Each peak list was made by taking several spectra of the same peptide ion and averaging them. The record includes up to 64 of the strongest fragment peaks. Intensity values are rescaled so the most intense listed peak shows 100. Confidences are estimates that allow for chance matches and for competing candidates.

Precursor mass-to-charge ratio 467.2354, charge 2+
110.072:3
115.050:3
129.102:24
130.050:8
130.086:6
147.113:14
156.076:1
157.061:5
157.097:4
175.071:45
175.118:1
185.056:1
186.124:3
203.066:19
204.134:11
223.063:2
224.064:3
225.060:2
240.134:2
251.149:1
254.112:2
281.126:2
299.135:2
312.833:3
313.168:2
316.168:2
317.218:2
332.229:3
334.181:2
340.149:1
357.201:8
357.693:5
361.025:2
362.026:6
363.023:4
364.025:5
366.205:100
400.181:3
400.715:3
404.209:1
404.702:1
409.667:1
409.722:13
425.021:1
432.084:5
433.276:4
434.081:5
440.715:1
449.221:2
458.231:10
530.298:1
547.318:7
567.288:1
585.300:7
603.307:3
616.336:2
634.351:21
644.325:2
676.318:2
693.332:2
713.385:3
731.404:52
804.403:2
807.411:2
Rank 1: DSPSNTGKK
Confidence: 98%
Chemical formula: C37H64N12O16; Share of listed intensity explained: 76%; Bonds covered: 7 of 8; Order not shown by the fragments: G7-K8
Interpreted peaks: 129.102: y1-H2O; 130.086: y1-NH3; 147.113: y1; 175.071: a2; 185.056: b2-H2O; 186.124: internal GK; 203.066: b2; 281.126: internal PSN-H2O; 299.135: internal PSN; 332.229: y3; 357.201: y7-H2O 2+; 357.693: y7-NH3 2+; 366.205: y7 2+; 400.181: internal PSNT; 400.715: y8-H2O 2+; 409.722: y8 2+; 433.276: y4; 458.231: p-H2O 2+; 530.298: y5-NH3; 547.318: y5; 585.300: internal PSNTGK; 616.336: y6-H2O; 634.351: y6; 731.404: y7

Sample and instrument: Origin (species): Escherichia coli. Fragmentation mode: HCD.